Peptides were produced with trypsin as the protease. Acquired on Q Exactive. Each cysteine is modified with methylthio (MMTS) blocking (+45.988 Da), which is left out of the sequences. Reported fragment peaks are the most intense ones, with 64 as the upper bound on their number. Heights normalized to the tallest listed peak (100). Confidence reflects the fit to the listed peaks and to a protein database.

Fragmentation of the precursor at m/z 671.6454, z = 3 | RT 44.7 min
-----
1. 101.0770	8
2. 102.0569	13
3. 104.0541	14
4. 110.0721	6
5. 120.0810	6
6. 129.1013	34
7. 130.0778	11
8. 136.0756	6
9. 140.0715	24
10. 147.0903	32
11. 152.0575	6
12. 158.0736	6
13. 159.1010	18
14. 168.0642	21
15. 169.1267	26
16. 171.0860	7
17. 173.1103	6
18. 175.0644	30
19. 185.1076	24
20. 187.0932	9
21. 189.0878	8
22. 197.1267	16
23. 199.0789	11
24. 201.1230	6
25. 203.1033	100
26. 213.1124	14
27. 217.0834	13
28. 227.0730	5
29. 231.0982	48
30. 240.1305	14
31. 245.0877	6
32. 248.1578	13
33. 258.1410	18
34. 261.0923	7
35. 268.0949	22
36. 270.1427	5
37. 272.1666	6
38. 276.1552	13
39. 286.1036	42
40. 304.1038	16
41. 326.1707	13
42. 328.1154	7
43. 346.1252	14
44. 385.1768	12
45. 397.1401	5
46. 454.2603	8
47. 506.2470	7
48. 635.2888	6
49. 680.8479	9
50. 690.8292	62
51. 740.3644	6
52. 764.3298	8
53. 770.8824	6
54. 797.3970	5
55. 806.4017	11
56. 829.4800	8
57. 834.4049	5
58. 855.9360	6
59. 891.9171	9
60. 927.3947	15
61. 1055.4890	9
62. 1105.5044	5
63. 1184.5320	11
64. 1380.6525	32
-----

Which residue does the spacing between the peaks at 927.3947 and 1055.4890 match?
The distance between the peaks is 128.0943, which fits the residue mass of lysine (K), 128.0950.

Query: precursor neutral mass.
The m/z less the proton mass (1.00728), all multiplied by 3, is 2011.914 Da.

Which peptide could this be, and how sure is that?
1) TEDTSVPVEKYEETEEK 99%

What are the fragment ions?
276.1552 = y2, 203.1033 = y3(2+), 506.2470 = y4, 635.2888 = y5, 764.3298 = y6, 927.3947 = y7, 1055.4890 = y8, 1184.5320 = y9, 1380.6525 = y11, 690.8292 = y11(2+), 740.3644 = y12(2+), 834.4049 = y14(2+), 891.9171 = y15(2+), 231.0982 = b2, 346.1252 = b3, 129.1013 = y1-H2O, 328.1154 = b3-H2O, 326.1707 = int(PVE), 136.0756 = immonium Y